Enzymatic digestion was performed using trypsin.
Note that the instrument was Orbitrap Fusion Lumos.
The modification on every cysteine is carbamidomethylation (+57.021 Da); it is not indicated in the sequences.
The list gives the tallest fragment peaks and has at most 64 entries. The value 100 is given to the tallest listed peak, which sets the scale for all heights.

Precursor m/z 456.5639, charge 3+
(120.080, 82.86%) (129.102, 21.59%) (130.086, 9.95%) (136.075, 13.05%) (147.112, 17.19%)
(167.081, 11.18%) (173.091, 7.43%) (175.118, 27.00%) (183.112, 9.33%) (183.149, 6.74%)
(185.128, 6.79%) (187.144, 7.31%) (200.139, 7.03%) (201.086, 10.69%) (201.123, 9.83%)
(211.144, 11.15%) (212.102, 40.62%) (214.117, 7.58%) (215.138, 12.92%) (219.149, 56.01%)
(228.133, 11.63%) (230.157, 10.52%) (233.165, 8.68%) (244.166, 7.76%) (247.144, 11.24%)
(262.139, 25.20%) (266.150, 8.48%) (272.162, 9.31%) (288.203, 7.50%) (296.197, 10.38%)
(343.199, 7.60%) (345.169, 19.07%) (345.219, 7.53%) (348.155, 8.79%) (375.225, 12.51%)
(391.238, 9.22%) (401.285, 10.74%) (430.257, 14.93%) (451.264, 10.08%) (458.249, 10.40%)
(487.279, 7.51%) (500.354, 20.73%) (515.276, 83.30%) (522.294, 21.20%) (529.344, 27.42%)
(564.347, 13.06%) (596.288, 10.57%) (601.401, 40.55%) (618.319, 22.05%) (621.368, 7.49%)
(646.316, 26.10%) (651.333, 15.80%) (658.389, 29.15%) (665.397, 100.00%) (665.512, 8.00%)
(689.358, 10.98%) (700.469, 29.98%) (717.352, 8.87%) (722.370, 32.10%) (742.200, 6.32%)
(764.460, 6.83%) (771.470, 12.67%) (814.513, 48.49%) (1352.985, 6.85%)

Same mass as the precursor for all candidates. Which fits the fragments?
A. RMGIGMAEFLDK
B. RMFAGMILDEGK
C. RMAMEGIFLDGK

A, that is, RMGIGMAEFLDK. b and y ions matched: 12 for A, 1 for B and 1 for C.

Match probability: 99%
Fragment matches: F immonium = 120.080 | y_1-H2O = 129.102 | y_1-NH3 = 130.086 | y_1 = 147.112 | b_3++ = 173.091 | int(GIG) = 228.133 | y_2 = 262.139 | b_3 = 345.169 | int(AEF) = 348.155 | y_3 = 375.225 | a_4 = 430.257 | b_4 = 458.249 | a_5 = 487.279 | b_5 = 515.276 | y_4 = 522.294 | a_6 = 618.319 | b_6 = 646.316 | y_5 = 651.333 | a_7 = 689.358 | b_7 = 717.352 | y_6 = 722.370